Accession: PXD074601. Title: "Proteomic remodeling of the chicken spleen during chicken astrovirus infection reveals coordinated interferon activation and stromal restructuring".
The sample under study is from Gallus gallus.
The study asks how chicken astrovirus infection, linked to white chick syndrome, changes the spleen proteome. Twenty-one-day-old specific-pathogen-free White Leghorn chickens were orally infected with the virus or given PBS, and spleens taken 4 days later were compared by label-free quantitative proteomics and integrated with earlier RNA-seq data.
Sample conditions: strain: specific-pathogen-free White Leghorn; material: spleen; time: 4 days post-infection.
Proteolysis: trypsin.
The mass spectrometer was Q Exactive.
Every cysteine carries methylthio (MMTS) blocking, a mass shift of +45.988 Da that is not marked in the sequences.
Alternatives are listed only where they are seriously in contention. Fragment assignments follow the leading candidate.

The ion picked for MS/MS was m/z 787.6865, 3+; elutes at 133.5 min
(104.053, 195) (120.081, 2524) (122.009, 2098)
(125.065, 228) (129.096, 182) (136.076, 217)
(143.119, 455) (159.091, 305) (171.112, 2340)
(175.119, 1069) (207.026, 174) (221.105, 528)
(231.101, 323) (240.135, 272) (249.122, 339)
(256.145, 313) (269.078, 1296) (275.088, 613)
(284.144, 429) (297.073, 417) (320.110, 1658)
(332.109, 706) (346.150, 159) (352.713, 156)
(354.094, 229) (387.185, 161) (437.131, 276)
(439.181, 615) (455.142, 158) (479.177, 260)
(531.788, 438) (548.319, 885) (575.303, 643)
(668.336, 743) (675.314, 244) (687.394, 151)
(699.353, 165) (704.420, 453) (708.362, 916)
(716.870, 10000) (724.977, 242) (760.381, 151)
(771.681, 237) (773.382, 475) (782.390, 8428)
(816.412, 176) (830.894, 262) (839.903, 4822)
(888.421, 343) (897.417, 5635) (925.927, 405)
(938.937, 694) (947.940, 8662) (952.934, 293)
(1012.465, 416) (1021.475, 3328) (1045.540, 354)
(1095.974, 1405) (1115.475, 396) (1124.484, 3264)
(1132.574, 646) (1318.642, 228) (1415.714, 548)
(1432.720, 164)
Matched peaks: 175.119 is y1, 548.319 is y4, 704.420 is y5, 352.713 is y5 2+, 531.788 is y9 2+, 575.303 is y10 2+, 1432.720 is y12, 716.870 is y12 2+, 782.390 is y13 2+, 839.903 is y14 2+, 897.417 is y15 2+, 947.940 is y16 2+, 1021.475 is y17 2+, 1095.974 is y18 2+, 1124.484 is y19 2+, 171.112 is b2, 320.110 is b3, 687.394 is y5-NH3, 1045.540 is y9-NH3, 1132.574 is y10-NH3, 1318.642 is y11-NH3, 1415.714 is y12-NH3, 708.362 is y12-NH3 2+, 773.382 is y13-H2O 2+, 830.894 is y14-H2O 2+, 938.937 is y16-H2O 2+, 1012.465 is y17-H2O 2+, 1115.475 is y19-H2O 2+, 143.119 is a2, 207.026 is int. GC, 249.122 is int. FT, 269.078 is int. CF-CO, 297.073 is int. CF, 332.109 is int. TDD, 354.094 is int. GCF, 455.142 is int. GCFT, 479.177 is int. FTDD, 104.053 is Imm-M, 120.081 is Imm-F, 136.076 is Imm-Y, 159.091 is Imm-W
Proposed peptide: LGCFTDDMPWSGTAERPIYR - 99%
Monoisotopic mass: 2360.0388 Da; Precursor error: -0.5 ppm; Bond coverage: 13 of 19; Species: Gallus gallus; Order not fixed by the main ion series: P9-W10, G12-E15, P17-Y19